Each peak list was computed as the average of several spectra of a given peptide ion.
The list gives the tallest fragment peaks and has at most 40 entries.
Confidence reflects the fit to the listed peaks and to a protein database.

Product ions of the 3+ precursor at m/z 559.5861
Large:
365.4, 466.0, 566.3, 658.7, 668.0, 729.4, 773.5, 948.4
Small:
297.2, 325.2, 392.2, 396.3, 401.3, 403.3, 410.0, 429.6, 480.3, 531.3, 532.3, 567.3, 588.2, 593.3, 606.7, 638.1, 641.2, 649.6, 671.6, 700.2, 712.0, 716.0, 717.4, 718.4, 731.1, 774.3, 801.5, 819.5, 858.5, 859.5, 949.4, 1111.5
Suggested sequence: ENVPDYTEYYDRL
ID confidence: 99%
Also possible: none
PTMs: none
Molecular formula: C75H105N17O27
Calculated mass: 1675.7366 Da
Share of listed intensity explained: 76%
Cleavages seen: 8 of 12
Source protein: Elongation factor 2 (eft201, O14460)
Protein positions: 830-842
Residues the ladder does not order: E1-N2, P4-Y6, D11-R12
Marked peaks: 325.2 is b3-H2O, 365.4 is y5++, 401.3 is b7-H2O++, 403.3 is y3, 466.0 is b8-H2O++, 480.3 is y7++, 566.3 is y4, 567.3 is y4 M+1, 638.1 is b10++, 668.0 is y10++, 717.4 is y11++, 718.4 is b6, 729.4 is y5, 773.5 is b12++, 801.5 is b7-H2O, 819.5 is b7, 858.5 is y6, 859.5 is y6 M+1, 948.4 is b8, 949.4 is b8 M+1, 1111.5 is b9

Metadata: The sample derives from Schizosaccharomyces pombe. For these spectra the fragmentation method was CID. The fragment scans are low resolution (about ±0.5 m/z).